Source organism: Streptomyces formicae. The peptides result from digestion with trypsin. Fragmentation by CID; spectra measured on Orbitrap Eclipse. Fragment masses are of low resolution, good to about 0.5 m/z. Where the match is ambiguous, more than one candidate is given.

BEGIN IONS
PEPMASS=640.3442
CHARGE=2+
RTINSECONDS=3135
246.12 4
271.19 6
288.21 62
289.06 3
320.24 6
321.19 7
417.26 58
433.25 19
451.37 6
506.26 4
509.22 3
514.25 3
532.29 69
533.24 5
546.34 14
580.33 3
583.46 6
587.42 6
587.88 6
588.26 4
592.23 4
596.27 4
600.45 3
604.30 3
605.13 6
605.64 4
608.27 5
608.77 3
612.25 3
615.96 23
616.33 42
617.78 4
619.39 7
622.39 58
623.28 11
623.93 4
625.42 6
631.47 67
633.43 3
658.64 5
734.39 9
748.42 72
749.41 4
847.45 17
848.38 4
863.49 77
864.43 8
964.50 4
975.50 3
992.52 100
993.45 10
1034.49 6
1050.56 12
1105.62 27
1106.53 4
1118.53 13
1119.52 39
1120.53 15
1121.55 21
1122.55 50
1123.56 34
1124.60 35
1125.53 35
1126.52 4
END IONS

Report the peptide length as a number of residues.
Length: 8 residues.

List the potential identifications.
(+304.21)-QLSDDELR
Conf.: very strong, 99%

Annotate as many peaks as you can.
m/z 992.52: b6
m/z 863.49: b5
m/z 748.42: b4
m/z 532.29: y4
m/z 631.47: p-18^2+
m/z 288.21: y2
m/z 417.26: y3
m/z 616.33: b3-17
m/z 1105.62: b7
m/z 433.25: b1
m/z 847.45: y7
m/z 546.34: b2
m/z 993.45: b6 M+1
m/z 734.39: y6
m/z 864.43: b5 M+1
m/z 271.19: y2-17
m/z 533.24: y4 M+1
m/z 964.50: a6
m/z 1106.53: b7 M+1
m/z 749.41: b4 M+1
m/z 848.38: y7 M+1
m/z 514.25: y4-18
m/z 633.43: b3
m/z 975.50: b6-17

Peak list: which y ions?
y2, y3, y4, y6 and y7.

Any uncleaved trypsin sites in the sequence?
Missed sites: 0.

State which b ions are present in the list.
b1, b2, b3, b4, b5, b6 and b7.

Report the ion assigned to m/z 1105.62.
The peak at m/z 1105.62 is assigned to b7, which represents the first 7 residues (QLSDDEL), charge 1+.